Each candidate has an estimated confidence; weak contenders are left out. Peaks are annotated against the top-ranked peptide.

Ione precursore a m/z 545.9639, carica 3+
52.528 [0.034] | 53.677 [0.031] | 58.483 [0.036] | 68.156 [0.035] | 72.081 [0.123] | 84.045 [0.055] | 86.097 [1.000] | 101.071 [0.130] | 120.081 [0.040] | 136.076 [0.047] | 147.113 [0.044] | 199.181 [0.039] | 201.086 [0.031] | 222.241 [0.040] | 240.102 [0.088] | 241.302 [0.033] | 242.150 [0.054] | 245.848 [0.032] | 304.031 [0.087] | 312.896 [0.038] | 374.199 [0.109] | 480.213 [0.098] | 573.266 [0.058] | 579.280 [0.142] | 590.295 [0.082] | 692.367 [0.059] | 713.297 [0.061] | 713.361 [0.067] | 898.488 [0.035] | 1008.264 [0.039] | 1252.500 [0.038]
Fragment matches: y1 = 147.113, y4 = 480.213, y5 = 579.280, y6 = 692.367, b6 = 590.295, b6-NH3 = 573.266, int. IQ = 242.150, immonium V = 72.081, immonium Q-NH3 = 84.045, immonium L/I = 86.097, immonium Q = 101.071, immonium Y = 136.076
Assignment: YGNALAIQLIVDAM[Oxidation]K, probability 90%
Modifications: oxidation on M14; Cleavages seen: 5 of 14; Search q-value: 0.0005; Precursor neutral mass: 1634.870 Da

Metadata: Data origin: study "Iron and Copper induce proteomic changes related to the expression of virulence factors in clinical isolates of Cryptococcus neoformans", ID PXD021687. Organism(s): Cryptococcus neoformans VNI. Conditions of this sample: strain: clinical isolate 2807 (VNI); material: cytoplasmic protein extract of yeast cells; medium: minimal medium. Protein digestion was performed with trypsin. Instrument = Q Exactive HF.